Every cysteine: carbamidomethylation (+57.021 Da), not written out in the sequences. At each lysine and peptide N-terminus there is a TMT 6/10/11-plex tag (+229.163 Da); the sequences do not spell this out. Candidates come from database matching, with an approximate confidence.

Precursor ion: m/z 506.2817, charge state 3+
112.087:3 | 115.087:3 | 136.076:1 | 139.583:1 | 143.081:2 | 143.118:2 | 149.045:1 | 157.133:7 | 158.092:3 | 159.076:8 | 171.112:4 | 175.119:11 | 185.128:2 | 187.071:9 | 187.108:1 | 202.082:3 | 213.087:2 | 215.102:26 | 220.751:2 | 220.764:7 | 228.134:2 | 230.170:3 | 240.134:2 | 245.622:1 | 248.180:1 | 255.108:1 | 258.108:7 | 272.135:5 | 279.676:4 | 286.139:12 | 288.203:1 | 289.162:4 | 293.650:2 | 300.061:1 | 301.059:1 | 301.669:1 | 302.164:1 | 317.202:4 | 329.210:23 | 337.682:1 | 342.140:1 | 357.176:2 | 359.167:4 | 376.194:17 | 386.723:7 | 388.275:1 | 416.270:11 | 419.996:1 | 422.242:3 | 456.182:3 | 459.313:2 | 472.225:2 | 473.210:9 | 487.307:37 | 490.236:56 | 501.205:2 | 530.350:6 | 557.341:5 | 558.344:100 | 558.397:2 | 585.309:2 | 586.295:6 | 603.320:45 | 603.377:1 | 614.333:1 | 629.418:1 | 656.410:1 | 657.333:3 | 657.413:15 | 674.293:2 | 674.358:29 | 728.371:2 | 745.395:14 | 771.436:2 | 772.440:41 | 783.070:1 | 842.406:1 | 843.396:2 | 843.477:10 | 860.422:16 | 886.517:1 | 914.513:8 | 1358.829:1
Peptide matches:
1. SVAAVDAALNSNR (confidence 99%)
Modifications: only the fixed ones; Monoisotopic mass: 1515.8208 Da; Cleavages seen: 12 of 12; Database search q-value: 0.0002; Source protein: Lon protease (lon, A0A6P1ZFG2); Residues: 65-77; Neutral mass: 1515.823 Da
Peak assignments:
112.087,imm(R-NH3)
115.087,AA-CO internal
143.081,AA internal
143.118,VA-CO internal
157.133,AL-CO internal
158.092,y1-NH3
159.076,DA-CO internal
171.112,VA internal
175.119,y1
185.128,AL internal
187.071,DA internal
187.108,VD-CO internal
202.082,NS internal
215.102,VD internal
228.134,LN internal
230.170,cleaved tag
245.622,y4++
258.108,DAA internal
272.135,y2-NH3
286.139,AVD internal
289.162,y2
293.650,y5-NH3++
302.164,y5++
317.202,b1
337.682,y6++
357.176,AAVD internal
359.167,y3-NH3
376.194,y3
388.275,a2
416.270,b2
459.313,a3
472.225,y4-H2O
473.210,y4-NH3
487.307,b3
490.236,y4
530.350,a4
558.344,b4
585.309,y5-H2O
586.295,y5-NH3
603.320,y5
629.418,a5
657.333,y6-NH3
657.413,b5
674.358,y6
728.371,y7-NH3
745.395,y7
772.440,b6
842.406,y8-H2O
843.396,y8-NH3
843.477,b7
860.422,y8
886.517,a8
914.513,b8

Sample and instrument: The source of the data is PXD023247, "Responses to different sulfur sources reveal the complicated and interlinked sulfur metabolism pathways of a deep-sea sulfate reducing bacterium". Sample organism: Oceanidesulfovibrio marinus. Recorded for this sample: run type: fraction series; strain: CS1; material: cells. Proteins were subjected to digestion with trypsin. The peptide ions were fragmented by HCD; the mass spectrometer was Q Exactive Plus.